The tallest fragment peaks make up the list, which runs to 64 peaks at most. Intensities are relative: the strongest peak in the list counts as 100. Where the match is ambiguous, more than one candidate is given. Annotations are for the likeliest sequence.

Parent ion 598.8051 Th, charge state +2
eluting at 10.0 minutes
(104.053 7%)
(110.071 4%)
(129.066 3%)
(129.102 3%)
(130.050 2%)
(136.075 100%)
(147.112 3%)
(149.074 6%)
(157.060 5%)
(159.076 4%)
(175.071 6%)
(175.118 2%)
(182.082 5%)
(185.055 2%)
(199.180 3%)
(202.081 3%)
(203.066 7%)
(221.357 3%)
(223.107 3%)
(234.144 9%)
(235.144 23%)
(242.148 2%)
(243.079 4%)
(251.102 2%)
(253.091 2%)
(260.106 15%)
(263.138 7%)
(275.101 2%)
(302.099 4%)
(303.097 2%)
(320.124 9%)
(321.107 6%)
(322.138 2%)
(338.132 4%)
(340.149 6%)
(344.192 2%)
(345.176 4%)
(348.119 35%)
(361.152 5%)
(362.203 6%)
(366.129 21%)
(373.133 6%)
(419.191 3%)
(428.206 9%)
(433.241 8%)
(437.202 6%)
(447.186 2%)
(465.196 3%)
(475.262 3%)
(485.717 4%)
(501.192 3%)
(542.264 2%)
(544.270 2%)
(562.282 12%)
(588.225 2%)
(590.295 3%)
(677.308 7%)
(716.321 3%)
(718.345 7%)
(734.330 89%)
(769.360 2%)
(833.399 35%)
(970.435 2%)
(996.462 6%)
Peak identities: 175.118 y1+ +R, 475.262 y4+ +VNS, 590.295 y5+ +D, 718.345 y7+ +GA, 428.206 y8++ +H, 970.435 y9+ +D, 485.717 y9++, 542.264 y10++ +L, 199.180 a2+, 110.071 immonium H
Suggested sequence: LLDHGADVNSR (0.90)
Modifications: none
Formula: C49H81N17O18
Calculated monoisotopic mass: 1195.5945 Da
Error: +0.9 ppm
Backbone bonds with an ion: 7 of 10
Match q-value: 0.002
Protein's organism: Homo sapiens
Measured neutral mass: 1195.596 Da
Specificity: one end was not made by the enzyme
Order not shown by the fragments: G5-A6, V8-S10

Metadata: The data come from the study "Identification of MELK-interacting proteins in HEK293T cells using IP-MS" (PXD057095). The specimen is from Homo sapiens. Sample details: strain: HEK293T; material: cell lysate; extract: anti-FLAG immunoprecipitate, 3×FLAG peptide eluate; time: 48 h after transfection. Protein digestion was performed with trypsin. MS instrument: Q Exactive HF | fragmentation: HCD.